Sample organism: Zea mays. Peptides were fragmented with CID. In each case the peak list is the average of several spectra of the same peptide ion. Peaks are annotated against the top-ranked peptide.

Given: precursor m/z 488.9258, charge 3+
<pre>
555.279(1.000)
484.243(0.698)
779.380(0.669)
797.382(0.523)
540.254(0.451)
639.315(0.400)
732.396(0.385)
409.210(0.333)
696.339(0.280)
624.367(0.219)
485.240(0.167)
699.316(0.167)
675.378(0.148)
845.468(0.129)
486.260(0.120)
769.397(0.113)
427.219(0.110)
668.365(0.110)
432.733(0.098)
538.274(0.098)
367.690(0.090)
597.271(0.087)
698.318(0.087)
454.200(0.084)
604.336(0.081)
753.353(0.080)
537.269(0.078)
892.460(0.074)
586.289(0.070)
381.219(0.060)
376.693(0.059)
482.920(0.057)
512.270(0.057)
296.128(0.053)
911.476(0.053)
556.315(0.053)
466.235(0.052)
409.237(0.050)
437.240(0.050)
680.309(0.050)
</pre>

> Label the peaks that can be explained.
y4 = 427.219 | y5 +G = 484.243 | y6 +A = 555.279 | y7 +L = 668.365 | y8 +T = 769.397 | b3 +SAH = 296.128 | b4 +L = 409.210 | b5 +M = 540.254 | b6 +V = 639.315 | b7 +G = 696.339 | b8 +T = 797.382 | y5-H2O = 466.235 | y6-H2O = 537.269 | b8-H2O = 779.380 | b9-H2O = 892.460 | a4 = 381.219 | precursor-H2O+++ = 482.920 | y5 isotope = 485.240

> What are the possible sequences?
#1 SAHLMVGTLAGSLAH (0.99)

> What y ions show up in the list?
y4, y5, y6, y7 and y8.